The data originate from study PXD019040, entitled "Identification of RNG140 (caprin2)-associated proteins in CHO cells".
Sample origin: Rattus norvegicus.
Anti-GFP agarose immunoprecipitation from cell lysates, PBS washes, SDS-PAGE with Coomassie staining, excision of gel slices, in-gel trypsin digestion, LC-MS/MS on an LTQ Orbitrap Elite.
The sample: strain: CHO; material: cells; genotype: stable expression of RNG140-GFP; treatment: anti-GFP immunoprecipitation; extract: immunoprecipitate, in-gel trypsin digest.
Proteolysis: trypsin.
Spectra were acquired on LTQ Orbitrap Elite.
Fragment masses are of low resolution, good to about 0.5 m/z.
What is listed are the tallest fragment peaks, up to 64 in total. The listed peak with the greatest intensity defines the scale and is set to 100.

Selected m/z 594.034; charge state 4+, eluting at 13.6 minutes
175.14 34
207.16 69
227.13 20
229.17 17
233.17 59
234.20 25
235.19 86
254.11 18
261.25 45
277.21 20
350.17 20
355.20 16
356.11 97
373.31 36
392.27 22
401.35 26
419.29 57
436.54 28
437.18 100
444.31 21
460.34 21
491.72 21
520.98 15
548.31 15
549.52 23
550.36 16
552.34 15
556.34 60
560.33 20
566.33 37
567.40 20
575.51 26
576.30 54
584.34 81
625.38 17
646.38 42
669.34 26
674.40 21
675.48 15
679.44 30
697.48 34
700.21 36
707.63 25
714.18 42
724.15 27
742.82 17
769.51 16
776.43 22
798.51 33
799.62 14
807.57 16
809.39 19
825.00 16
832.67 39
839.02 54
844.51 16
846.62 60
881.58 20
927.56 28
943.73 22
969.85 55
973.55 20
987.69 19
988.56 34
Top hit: FSW(+15.99)FIDDVEVHTAQTHAPEK
Posterior probability: 85%
Molecular formula: C108H153N27O34; Monoisotopic mass: 2372.1073 Da; Explained intensity: 41%; Backbone bonds with an ion: 12 of 19; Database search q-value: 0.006; Observed mass: 2372.107 Da; Residues the ladder does not order: F1-S2, E9-V10, H11-T12, A13-Q14, T15-H16, E19-K20
Labelled peaks: 373.31 (y3); 444.31 (y4); 881.58 (y8); 560.33 (y10²⁺); 674.40 (y12²⁺); 724.15 (y13²⁺); 839.02 (y15²⁺); 646.38 (y17³⁺); 235.19 (b2); 437.18 (b3); 584.34 (b4); 697.48 (b5); 927.56 (b7); 846.62 (b14²⁺); 700.21 (b18³⁺); 419.29 (b3-H2O); 566.33 (b4-H2O); 679.44 (b5-H2O); 207.16 (a2)